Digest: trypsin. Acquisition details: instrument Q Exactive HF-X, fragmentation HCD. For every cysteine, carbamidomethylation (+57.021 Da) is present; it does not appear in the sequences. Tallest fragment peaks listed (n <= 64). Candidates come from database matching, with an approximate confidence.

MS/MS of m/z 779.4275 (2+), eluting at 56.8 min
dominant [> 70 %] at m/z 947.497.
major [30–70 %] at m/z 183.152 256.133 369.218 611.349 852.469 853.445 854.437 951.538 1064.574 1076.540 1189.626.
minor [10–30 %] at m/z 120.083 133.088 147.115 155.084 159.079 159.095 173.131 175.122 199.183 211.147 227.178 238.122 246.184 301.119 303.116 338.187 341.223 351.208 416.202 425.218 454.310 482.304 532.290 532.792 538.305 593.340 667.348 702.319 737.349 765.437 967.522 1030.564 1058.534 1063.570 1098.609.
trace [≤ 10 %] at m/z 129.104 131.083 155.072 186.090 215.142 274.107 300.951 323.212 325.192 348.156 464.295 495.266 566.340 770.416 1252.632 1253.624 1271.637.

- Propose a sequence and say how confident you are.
  1. PGTLLEPINFDDVK (very high, 99%)

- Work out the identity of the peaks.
  147.115 y1 +K; 246.184 y2 +V; 947.497 y8; 1076.540 y9 +E; 1189.626 y10 +L; 155.084 b2 +PG; 256.133 b3 +T; 369.218 b4 +L; 482.304 b5 +L; 611.349 b6 +E; 129.104 y1-H2O; 1058.534 y9-H2O; 238.122 b3-H2O; 351.208 b4-H2O; 464.295 b5-H2O; 593.340 b6-H2O; 341.223 a4; 454.310 a5; 770.416 p-H2O++; 325.192 PIN internal; 702.319 PINFDD internal; 120.083 immonium F

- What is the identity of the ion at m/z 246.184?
  m/z 246.184 is y2: the last 2 residues (VK), charge 1+.